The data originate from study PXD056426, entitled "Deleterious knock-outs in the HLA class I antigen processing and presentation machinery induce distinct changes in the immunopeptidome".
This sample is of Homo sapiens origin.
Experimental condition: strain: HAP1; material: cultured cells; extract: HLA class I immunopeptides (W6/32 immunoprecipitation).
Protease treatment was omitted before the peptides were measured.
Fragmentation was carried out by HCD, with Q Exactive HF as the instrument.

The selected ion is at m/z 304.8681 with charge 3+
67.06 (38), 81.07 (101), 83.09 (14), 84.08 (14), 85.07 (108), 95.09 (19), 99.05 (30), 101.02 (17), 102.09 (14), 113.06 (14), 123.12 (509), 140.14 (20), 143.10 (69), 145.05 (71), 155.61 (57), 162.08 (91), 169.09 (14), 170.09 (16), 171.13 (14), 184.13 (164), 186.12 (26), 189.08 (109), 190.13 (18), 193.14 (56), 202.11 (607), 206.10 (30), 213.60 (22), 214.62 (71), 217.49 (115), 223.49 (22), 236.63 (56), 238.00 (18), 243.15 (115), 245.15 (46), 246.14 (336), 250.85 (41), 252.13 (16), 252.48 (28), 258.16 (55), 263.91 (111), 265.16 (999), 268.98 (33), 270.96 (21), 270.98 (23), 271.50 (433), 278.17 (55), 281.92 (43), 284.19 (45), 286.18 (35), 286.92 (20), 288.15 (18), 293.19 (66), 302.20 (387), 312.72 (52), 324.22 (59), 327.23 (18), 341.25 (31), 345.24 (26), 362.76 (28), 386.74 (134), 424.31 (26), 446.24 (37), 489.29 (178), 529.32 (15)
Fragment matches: no assignments
Proposed peptide: TIILSGLPV (confidence 60%)